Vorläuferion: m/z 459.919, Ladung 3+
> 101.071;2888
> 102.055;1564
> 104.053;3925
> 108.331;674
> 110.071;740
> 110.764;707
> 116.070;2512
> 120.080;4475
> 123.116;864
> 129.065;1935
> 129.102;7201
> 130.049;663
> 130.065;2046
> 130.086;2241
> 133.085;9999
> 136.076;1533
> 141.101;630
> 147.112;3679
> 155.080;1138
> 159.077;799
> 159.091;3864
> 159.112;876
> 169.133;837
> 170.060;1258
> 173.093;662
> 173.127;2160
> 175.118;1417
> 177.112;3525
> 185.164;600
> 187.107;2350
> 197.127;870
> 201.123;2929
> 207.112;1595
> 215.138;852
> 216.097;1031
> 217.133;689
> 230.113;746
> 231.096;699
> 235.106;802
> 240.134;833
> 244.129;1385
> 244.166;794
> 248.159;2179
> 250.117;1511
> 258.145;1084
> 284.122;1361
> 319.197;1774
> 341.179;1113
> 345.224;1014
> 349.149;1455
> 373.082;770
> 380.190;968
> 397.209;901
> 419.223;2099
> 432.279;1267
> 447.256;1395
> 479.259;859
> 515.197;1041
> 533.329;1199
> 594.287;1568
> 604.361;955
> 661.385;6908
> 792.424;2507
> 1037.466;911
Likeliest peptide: GASLASVMGATLATK
Confidence: 99%
Mods: none
Elemental formula: C58H104N16O20S
Calculated monoisotopic mass: 1376.7334 Da
Matched intensity: 39%
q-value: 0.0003
Taxon: Blautia producta
Precursor neutral mass: 1376.735 Da
Order not shown by the fragments: G1-A2, L4-V7
Assignments: y1 = 147.11, y2 = 248.16, y3 = 319.20, y4 = 432.28, y5 = 533.33, y6 = 604.36, y7 = 661.39, y8 = 792.42, b2 = 129.07, b3 = 216.10, y1-H2O = 129.10, y1-NH3 = 130.09, y2-NH3 2+ = 116.07, a2 = 101.07, int. GAT = 230.11, int. ASV-H2O = 240.13, int. ASV = 258.15, immonium M = 104.05

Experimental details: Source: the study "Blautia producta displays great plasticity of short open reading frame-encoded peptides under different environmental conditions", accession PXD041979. The sample material stems from Blautia producta ATCC 27340 = DSM 2950. Recorded for this sample: strain: DSM 2950; genome: CP039126; material: cells; time: exponential phase; medium: YCFA; extract: low-molecular-weight fraction, basic depletion (ACN/TEAB). The digest was prepared with trypsin. The fragments were produced by HCD.